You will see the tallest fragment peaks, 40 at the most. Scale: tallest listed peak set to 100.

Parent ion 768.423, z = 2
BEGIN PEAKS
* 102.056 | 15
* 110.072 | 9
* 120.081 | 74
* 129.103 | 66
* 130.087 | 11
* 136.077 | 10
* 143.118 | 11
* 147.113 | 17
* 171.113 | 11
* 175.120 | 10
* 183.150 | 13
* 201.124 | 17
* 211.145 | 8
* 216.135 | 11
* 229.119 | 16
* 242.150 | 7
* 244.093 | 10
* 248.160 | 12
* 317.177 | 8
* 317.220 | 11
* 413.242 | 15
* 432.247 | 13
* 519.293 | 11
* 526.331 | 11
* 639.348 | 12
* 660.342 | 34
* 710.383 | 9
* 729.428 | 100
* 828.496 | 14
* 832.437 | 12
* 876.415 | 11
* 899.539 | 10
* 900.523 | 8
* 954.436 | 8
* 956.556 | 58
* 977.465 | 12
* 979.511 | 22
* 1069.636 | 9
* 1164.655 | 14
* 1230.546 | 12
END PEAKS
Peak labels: 120.08 is immonium F; 129.10 is y(1)-H2O; 130.09 is y(1)-NH3; 147.11 is y(1); 201.12 is a(2); 229.12 is b(2); 248.16 is y(2); 832.44 is y(7); 979.51 is y(8)
Likeliest peptide: LDLSKFDIDQLTK, 0.90
PTMs: none
Bond coverage: 5 of 12
From protein: Multiple sugar transport system substrate-binding protein (HMPREF9195_01391, A0AA87NRL8)
Protein positions: 362-374
Observed mass: 1534.831 Da
Probably co-isolated: LGLEIKPSPSAAALGAVPIASVSR [z=3] - 171.11 is b(2); 175.12 is y(1); 413.24 is b(4); 519.29 is y(5); 729.43 is y(7); 828.50 is y(8); 956.56 is y(10); 1069.64 is y(11)

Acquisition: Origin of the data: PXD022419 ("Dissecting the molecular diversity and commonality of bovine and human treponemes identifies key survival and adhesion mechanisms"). The protease used was trypsin. Tandem mass spectra were obtained on Q Exactive.